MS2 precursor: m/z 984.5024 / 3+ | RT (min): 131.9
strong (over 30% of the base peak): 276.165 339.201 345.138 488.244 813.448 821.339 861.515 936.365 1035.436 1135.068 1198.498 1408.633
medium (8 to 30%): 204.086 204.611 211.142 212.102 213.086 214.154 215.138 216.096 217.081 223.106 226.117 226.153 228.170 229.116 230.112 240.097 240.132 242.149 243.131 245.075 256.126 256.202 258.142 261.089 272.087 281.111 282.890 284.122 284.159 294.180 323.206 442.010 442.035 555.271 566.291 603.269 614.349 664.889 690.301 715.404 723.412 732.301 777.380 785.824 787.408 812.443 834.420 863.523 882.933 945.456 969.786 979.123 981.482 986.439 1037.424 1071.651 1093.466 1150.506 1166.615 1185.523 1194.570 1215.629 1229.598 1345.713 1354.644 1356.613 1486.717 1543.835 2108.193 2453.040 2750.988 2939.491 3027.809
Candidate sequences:
1. TDQPIQPPKPLLTNPLYVDMSDPDTR | near certain
Modified residues: none | Formula: C130H207N33O43S | Monoisotopic mass: 2950.4746 Da | Matched intensity: 38% | Cleavages seen: 14 of 25 | From protein: Protein FAM83H-like (fam83ha, A0A671XJY7) | Protein positions: 843-868 | Protein's organism: Sparus aurata | Order taken from the database: T1-D2, P4-I5, P7-T13, P15-L16, P23-D24, T25-R26
What each peak is:
217.081,b2
276.165,y2
323.206,internal-PPK
339.201,internal-QPI
345.138,b3
488.244,y4
555.271,b5
603.269,y5
690.301,y6
715.404,b13²⁺
812.443,b15-NH3²⁺
821.339,y7
936.365,y8
1035.436,y9
1135.068,y20²⁺
1198.498,y10
1408.633,y12
1543.835,b14

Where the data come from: This one is from Sparus aurata. Recorded for this sample: material: skin mucus; treatment: hypoxia. The enzyme used for digestion was trypsin. Mass spectrometer: Q Exactive.